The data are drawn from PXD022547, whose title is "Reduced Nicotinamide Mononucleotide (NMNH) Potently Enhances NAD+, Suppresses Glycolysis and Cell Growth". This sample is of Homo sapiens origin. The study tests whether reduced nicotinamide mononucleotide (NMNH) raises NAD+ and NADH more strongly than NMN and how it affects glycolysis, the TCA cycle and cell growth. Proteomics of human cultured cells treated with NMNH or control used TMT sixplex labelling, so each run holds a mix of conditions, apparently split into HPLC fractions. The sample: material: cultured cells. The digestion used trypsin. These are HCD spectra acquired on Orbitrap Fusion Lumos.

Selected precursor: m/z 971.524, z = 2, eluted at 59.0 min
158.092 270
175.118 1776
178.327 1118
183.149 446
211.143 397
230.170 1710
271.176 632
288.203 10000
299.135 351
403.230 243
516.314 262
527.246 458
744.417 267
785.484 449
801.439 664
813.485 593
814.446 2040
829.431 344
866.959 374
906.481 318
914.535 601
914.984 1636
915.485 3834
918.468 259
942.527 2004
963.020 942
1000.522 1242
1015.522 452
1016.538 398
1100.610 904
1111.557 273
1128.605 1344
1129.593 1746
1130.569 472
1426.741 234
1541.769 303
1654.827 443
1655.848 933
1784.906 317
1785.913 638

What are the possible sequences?
LPMNK[TMT6plex]EWPSNLDLR - 0.99

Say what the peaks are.
175.118 (y1), 288.203 (y2), 403.230 (y3), 516.314 (y4), 814.446 (y7), 1000.522 (y8), 914.984 (y13(2+)), 211.143 (b2), 813.485 (b5), 942.527 (b6), 1128.605 (b7), 1426.741 (b10), 158.092 (y1-NH3), 271.176 (y2-NH3), 1111.557 (y9-H2O), 183.149 (a2), 914.535 (a6), 1100.610 (a7), 963.020 (precursor-NH3(2+)), 299.135 (internal PSN), 527.246 (internal PSNLD), 1015.522 (internal PMNK[TMT6plex]EW), 230.170 (cleaved tag)

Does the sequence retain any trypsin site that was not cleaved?
1 altogether: after K5.